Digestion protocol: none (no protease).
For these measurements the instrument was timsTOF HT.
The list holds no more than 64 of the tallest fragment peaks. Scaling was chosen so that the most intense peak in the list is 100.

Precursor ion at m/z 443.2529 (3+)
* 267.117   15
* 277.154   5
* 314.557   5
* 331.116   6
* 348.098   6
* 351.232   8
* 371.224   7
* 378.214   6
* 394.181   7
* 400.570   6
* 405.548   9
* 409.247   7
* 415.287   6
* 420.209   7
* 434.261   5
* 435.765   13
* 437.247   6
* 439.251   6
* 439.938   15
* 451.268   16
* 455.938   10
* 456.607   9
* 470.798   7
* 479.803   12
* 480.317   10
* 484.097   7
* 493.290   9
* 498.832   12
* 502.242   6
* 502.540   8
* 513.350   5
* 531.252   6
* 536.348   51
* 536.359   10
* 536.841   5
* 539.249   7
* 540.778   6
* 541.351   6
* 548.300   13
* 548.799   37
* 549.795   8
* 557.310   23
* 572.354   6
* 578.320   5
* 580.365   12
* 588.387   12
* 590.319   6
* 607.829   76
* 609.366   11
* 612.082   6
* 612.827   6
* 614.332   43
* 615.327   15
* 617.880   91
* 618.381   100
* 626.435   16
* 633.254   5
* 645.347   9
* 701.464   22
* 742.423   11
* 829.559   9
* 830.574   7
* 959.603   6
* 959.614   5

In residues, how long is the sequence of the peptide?
Length: 10 residues.

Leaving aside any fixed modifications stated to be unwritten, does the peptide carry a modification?
No, none.

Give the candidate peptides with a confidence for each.
LTQDKKYLYR 0.99

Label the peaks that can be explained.
451.268 [y(3)] | 614.332 [y(4)] | 742.423 [y(5)] | 435.765 [y(6)^2] | 557.310 [y(8)^2] | 607.829 [y(9)^2] | 548.300 [y(8)-H2O^2] | 548.799 [y(8)-NH3^2] | 437.247 [precursor-H2O^3]

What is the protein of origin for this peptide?
LanC-like protein 2 (Lancl2, Q9JJK2), residues 383 to 392.

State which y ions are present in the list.
y3, y4, y5, y6, y8 and y9.